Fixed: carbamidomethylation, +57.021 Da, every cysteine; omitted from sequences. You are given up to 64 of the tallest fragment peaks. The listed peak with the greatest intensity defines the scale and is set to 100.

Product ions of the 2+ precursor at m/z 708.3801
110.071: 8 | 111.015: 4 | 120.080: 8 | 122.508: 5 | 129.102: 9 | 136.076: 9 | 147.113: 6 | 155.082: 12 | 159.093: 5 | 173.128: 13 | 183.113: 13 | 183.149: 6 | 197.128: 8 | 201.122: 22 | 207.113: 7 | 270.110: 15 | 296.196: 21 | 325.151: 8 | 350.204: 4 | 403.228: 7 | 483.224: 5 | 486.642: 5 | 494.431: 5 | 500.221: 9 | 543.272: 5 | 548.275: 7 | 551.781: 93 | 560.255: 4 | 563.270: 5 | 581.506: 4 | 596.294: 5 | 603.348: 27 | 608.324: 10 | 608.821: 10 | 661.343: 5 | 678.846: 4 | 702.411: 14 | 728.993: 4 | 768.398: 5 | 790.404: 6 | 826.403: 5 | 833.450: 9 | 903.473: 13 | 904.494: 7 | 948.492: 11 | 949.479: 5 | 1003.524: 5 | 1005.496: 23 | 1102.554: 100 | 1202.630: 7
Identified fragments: 147.11 y1 | 403.23 y4 | 603.35 y6 | 702.41 y7 | 833.45 y8 | 948.49 y9 | 1005.50 y10 | 1102.55 y11 | 551.78 y11(2+) | 608.32 y12(2+) | 201.12 b2 | 129.10 y1-H2O | 543.27 y11-NH3(2+) | 183.11 b2-H2O | 296.20 b3-H2O | 173.13 a2 | 155.08 internal PG | 270.11 internal PGD | 608.82 y12(2+) 13C
Putative peptide: ISIPGDMVSINAAK (prob. 99%)
Mods: none
Theoretical neutral mass: 1414.7490 Da
Bonds covered: 9 of 13
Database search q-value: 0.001
Precursor neutral mass: 1414.746 Da

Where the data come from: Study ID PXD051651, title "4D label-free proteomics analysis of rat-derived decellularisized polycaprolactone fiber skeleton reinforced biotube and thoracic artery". The sample is from Rattus norvegicus. The sample: material: decellularized polycaprolactone fiber reinforced biotube. Proteins were proteolysed with trypsin. Spectra from Orbitrap Fusion, fragmentation method HCD.